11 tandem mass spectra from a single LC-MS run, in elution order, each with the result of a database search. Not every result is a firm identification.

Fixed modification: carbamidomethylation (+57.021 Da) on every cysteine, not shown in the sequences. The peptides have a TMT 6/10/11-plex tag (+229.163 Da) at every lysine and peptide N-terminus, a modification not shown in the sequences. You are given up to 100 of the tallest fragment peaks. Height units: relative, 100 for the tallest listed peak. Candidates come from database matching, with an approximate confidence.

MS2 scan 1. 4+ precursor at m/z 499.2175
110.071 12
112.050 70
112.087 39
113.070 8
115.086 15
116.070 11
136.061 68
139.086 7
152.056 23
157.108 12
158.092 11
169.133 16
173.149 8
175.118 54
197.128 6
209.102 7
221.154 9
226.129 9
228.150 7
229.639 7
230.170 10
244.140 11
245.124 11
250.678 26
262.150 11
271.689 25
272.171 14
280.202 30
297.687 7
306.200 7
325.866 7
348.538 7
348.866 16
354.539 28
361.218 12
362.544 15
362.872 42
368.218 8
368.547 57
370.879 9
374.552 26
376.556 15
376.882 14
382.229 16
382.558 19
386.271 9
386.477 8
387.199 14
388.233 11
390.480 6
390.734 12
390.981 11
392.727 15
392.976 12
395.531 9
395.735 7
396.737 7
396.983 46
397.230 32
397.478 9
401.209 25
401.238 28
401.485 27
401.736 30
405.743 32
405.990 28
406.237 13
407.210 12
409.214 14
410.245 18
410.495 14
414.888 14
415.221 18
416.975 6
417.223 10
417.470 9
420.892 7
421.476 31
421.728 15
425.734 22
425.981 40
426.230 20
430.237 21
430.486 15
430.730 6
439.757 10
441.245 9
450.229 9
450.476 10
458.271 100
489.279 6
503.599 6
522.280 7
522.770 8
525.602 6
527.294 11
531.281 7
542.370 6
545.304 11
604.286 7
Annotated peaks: nothing assigned
Proposed peptide: unidentified

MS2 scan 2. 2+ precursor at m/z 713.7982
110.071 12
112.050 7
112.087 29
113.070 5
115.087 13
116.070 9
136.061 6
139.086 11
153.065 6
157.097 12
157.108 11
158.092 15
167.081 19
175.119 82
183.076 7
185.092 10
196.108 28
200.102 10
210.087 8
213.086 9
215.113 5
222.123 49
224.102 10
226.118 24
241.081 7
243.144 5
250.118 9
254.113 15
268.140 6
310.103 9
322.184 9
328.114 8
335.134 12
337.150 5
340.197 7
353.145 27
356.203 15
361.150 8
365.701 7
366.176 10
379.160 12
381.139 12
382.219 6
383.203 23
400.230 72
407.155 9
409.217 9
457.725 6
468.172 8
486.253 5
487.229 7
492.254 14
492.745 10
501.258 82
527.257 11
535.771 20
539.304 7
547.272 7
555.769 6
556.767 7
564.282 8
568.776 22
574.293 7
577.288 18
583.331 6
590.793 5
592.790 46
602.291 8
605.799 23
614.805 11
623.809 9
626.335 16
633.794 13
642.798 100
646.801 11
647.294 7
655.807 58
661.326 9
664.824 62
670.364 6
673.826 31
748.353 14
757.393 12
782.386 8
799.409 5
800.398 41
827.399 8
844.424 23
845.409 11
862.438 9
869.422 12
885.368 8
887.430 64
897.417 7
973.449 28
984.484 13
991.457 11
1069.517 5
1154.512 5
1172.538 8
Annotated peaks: nothing assigned
Proposed peptide: not identified

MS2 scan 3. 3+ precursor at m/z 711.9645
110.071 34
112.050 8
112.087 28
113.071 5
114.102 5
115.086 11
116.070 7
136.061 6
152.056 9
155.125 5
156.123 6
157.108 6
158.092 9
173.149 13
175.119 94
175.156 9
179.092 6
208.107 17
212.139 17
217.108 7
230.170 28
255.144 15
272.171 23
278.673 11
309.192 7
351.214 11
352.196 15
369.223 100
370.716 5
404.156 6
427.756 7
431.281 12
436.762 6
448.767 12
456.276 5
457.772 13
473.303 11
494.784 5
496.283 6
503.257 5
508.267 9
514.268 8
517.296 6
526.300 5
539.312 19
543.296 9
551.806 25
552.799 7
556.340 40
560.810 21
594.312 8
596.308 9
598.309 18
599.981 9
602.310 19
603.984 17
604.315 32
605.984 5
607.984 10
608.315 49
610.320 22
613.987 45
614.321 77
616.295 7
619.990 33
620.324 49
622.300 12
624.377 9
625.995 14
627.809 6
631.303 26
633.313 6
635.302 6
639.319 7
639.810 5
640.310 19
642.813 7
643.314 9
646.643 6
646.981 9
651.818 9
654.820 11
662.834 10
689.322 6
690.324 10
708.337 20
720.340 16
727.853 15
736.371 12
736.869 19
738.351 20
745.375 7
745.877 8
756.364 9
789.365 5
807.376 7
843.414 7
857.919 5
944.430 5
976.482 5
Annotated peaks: nothing assigned
Proposed peptide: none found

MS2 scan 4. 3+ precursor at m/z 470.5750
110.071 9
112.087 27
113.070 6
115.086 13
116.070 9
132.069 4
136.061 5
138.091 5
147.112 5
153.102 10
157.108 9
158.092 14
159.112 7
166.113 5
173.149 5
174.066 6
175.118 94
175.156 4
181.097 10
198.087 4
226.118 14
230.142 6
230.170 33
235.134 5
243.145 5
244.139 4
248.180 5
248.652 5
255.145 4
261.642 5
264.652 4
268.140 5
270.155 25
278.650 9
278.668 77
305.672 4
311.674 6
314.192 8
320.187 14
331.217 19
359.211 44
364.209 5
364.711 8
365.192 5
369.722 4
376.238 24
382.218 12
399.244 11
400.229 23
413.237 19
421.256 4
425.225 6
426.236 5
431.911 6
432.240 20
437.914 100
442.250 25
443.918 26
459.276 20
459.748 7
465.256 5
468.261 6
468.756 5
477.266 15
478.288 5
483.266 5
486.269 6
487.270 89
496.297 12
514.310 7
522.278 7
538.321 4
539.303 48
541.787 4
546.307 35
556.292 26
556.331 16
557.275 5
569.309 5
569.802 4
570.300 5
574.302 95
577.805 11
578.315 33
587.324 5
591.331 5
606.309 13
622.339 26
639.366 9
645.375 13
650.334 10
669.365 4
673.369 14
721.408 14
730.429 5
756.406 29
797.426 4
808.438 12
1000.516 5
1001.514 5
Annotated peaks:
- imm R-17, 112.087
- y1-18, 157.108
- y1-17, 158.092
- y1, 175.118
- cleaved tag, 230.170
- b1, 331.217
- p-98^3+, 437.914
- b2-17, 442.250
- b2, 459.276
- b3-18, 538.321
- b3-17, 539.303
- b3, 556.331
- b8-98^2+, 569.309
- y6-98, 756.406
Proposed peptide: TQPVRNT(ph)ER
Assignment confidence: 0.25

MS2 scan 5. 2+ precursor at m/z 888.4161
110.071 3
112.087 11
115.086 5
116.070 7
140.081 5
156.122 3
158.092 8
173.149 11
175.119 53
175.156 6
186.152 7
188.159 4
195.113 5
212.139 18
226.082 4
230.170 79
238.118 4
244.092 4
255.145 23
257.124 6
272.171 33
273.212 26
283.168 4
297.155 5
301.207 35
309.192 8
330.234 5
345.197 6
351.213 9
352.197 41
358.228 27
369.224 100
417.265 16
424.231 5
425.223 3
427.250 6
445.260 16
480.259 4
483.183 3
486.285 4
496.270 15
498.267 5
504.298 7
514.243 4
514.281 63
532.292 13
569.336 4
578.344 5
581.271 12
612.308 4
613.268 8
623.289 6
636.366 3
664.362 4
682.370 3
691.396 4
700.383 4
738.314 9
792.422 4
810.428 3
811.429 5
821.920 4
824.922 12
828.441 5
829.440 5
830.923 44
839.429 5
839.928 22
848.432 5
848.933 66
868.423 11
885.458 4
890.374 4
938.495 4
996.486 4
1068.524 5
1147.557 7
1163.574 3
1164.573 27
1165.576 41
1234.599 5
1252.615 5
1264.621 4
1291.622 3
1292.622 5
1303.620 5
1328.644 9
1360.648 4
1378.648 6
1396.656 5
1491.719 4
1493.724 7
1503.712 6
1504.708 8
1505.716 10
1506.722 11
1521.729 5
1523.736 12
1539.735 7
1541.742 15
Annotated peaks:
- imm R-17, 112.087
- y1-17, 158.092
- y1, 175.119
- internal PP, 195.113
- internal NE-18, 226.082
- cleaved tag, 230.170
- internal NE, 244.092
- y2-17, 255.145
- internal AQG, 257.124
- y2, 272.171
- a1, 273.212
- internal PAQ, 297.155
- b1, 301.207
- a2, 330.234
- y3-18, 351.213
- y3-17, 352.197
- b2, 358.228
- y3, 369.224
- a3, 417.265
- b3-18, 427.250
- b3, 445.260
- y4-18, 480.259
- y4, 498.267
- b4-98, 514.281
- y5, 612.308
- b6-98, 682.370
- y14^2+, 738.314
- b7-98, 810.428
- p-98^2+, 839.429
- y8, 868.423
- b9-98, 938.495
- y9, 996.486
- y11, 1164.573
Proposed peptide: AGSS(ph)PAQGAQNEPPR
Assignment confidence: 0.98
Modified residues: phosphorylation on S4
Elemental formula: C67[13C]4H116N22[15N]O28P
Mass error: -1.5 ppm
Protein match: Transcription factor 20 (TCF20, Q9UGU0)
Location: 556-570

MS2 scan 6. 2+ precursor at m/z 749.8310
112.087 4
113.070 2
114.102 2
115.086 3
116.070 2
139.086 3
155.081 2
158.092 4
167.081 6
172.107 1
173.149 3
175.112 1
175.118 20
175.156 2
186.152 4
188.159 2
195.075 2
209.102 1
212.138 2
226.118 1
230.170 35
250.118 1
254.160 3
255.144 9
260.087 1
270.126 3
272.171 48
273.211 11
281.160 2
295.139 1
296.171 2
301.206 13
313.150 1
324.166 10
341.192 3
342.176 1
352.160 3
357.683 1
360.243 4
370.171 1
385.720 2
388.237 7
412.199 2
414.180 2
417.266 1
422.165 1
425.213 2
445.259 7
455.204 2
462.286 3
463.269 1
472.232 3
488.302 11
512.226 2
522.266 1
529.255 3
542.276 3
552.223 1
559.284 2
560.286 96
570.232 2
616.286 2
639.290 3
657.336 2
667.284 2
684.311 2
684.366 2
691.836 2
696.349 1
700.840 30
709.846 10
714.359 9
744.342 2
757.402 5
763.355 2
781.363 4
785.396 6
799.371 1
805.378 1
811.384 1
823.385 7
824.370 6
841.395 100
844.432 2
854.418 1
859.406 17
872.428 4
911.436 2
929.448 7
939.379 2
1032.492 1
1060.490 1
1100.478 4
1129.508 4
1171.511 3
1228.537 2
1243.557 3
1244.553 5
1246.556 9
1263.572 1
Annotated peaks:
- imm R-17, 112.087
- internal PG, 155.081
- y1-17, 158.092
- y1, 175.118
- internal PGA, 226.118
- cleaved tag, 230.170
- y2-18, 254.160
- y2-17, 255.144
- internal SGD, 260.087
- y2, 272.171
- a1, 273.211
- b1, 301.206
- internal PGAS, 313.150
- y3-98, 341.192
- a2, 360.243
- internal PGASG, 370.171
- b2, 388.237
- a3, 417.266
- b3, 445.259
- y4-98, 472.232
- y5-98, 529.255
- b4-18, 542.276
- b4, 560.286
- y6-98, 616.286
- b5, 657.336
- b6-18, 696.349
- p-98^2+, 700.840
- b6, 714.359
- y8-98, 744.342
- a7, 757.402
- b7, 785.396
- y9-98, 841.395
- a8, 844.432
- b8-18, 854.418
- b8, 872.428
- b9-18, 911.436
- b9, 929.448
- y9, 939.379
- a10, 1032.492
- b10, 1060.490
- y12-98, 1100.478
- b11-98, 1129.508
Proposed peptide: ASGDPGASGMS(ph)PR
Assignment confidence: 0.99
Modified residues: phosphorylation on S11
Elemental formula: C54[13C]4H97N17[15N]O24PS
Mass error: -0.8 ppm
Protein match: Putative RNA-binding protein 15B (RBM15B, Q8NDT2)
Location: 99-111

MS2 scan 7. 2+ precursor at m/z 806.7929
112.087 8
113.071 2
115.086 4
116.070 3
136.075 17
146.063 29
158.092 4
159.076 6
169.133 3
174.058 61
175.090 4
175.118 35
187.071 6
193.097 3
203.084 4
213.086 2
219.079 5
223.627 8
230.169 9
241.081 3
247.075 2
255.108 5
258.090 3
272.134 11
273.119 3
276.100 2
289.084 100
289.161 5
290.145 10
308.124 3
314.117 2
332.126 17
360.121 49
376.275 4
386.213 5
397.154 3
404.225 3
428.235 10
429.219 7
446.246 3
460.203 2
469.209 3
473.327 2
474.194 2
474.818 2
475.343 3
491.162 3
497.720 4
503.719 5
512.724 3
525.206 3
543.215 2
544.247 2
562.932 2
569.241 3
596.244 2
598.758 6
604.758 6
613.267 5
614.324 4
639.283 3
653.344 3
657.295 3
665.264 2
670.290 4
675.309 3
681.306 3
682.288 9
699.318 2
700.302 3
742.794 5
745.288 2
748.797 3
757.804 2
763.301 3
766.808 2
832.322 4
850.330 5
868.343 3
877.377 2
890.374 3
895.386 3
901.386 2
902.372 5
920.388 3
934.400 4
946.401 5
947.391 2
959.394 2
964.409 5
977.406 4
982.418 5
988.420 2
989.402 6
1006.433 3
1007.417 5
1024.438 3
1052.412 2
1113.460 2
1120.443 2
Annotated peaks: nothing assigned
Proposed peptide: none found

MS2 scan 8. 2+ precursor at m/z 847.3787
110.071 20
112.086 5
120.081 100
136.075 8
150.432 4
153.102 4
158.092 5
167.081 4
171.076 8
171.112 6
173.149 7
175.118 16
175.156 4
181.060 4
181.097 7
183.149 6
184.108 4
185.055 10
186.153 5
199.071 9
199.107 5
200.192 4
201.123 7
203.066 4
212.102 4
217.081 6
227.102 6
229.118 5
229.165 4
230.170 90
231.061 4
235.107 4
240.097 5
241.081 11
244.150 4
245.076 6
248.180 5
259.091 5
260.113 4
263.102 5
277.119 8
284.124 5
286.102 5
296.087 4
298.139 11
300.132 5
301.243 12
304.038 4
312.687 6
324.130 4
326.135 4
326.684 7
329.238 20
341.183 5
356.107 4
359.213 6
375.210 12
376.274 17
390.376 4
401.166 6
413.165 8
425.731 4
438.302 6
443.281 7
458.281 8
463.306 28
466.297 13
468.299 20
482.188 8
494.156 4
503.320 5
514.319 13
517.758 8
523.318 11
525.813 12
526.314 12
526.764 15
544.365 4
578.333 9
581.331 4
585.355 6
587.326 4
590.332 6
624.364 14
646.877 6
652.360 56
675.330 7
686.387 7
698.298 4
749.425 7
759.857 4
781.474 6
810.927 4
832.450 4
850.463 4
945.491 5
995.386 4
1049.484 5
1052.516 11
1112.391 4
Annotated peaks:
- imm H, 110.071
- y2-18, 229.118
- cleaved tag, 230.170
- internal GEP, 284.124
- a1, 301.243
- internal HGE, 324.130
- b1, 329.238
- internal PTSD, 401.166
- b6^2+, 425.731
- a2, 438.302
- b2, 466.297
- b8-18^2+, 517.758
- b3, 523.318
- b8^2+, 526.764
- a4, 624.364
- b4, 652.360
- b11-98^2+, 675.330
- b6-18, 832.450
- b6, 850.463
- b8, 1052.516
Proposed peptide: VHGEPTSDLS(ph)DID
Assignment confidence: 0.98
Modified residues: phosphorylation on S10
Elemental formula: C65[13C]4H110N16[15N]O30P
Mass error: -1.1 ppm
Protein match: Bromodomain-containing protein 1 (BRD1, O95696)
Location: 1046-1058

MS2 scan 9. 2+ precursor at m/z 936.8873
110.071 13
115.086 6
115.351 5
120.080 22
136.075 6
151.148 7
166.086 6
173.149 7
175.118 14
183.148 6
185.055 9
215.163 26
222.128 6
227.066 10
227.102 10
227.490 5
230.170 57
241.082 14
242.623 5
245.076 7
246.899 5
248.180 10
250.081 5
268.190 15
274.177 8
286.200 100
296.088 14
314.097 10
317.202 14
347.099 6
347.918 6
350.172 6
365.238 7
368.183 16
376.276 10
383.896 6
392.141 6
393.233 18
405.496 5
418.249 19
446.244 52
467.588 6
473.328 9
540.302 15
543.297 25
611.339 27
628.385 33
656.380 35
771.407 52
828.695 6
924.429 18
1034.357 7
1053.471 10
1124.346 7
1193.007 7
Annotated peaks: nothing assigned
Proposed peptide: no peptide assigned

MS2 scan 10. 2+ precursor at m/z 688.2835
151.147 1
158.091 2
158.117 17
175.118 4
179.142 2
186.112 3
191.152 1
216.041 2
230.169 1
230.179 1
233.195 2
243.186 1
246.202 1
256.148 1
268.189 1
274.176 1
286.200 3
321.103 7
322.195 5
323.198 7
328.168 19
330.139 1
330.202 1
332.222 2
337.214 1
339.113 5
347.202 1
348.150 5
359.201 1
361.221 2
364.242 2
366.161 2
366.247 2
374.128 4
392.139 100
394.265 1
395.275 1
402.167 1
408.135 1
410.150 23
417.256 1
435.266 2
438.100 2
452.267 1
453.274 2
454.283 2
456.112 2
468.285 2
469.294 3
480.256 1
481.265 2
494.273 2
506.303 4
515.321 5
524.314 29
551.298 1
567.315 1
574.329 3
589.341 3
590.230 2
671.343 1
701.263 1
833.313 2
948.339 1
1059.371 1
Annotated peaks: nothing assigned
Proposed peptide: no peptide assigned

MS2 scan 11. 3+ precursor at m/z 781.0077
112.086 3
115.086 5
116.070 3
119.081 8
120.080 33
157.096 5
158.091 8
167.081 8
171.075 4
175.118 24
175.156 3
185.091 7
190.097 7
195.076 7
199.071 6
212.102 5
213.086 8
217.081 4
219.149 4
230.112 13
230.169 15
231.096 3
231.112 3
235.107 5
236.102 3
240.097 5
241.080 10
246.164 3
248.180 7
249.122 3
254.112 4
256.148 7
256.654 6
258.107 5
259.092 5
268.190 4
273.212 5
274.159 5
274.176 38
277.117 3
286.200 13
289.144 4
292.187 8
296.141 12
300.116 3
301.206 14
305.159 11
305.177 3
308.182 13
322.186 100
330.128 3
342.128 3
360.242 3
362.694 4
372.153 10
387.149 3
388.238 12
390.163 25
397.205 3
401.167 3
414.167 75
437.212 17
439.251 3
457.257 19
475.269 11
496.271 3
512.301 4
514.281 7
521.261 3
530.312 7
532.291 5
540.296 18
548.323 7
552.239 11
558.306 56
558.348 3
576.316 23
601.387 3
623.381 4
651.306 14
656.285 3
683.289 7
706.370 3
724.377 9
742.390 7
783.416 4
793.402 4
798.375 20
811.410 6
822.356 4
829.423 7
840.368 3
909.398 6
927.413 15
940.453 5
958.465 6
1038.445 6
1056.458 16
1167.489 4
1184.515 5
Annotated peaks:
- imm R-17, 112.086
- imm F, 120.080
- internal PS-28, 157.096
- y1-17, 158.091
- internal PS-18, 167.081
- y1, 175.118
- internal PS, 185.091
- internal SE-18, 199.071
- internal TQ-18, 212.102
- internal ET-18, 213.086
- internal SE, 217.081
- internal TQ, 230.112
- cleaved tag, 230.169
- internal ET, 231.096
- internal QE-18, 240.097
- internal EE-18, 241.080
- internal EF-28, 249.122
- internal QE, 258.107
- internal EE, 259.092
- a1, 273.212
- internal EF, 277.117
- b1, 301.206
- y2-17, 305.159
- y2, 322.186
- internal VDD, 330.128
- a2, 360.242
- internal QEE, 387.149
- b2, 388.238
- internal PSSE, 401.167
- y3, 437.212
- b3-18, 457.257
- b3, 475.269
- y4, 552.239
- b4-98, 558.306
- y5, 651.306
- b4, 656.285
- b6-98, 742.390
- y6, 798.375
- b6-18, 822.356
- b7-98, 829.423
- b6, 840.368
- b8-98, 958.465
- y9-17, 1167.489
- y9, 1184.515
Proposed peptide: ASST(ph)PSSETQEEFVDDFR
Assignment confidence: 0.55
Could also be: ASSTPS(ph)SETQEEFVDDFR (0.35)
Localization is not certain.
Protein match: CAP-Gly domain-containing linker protein 1 (CLIP1, P30622)
Location: 42-59

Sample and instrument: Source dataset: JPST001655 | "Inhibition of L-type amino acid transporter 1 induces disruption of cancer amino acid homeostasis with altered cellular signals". Source species: Homo sapiens. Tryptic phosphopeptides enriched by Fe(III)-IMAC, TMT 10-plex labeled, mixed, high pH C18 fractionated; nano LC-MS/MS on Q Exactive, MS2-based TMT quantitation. Experimental condition: material: biliary tract cancer cells; strain: KKU-100; time: 15 min; extract: Fe(III)-IMAC phosphopeptide enrichment. The peptides result from digestion with trypsin. Acquisition instrument: Q Exactive.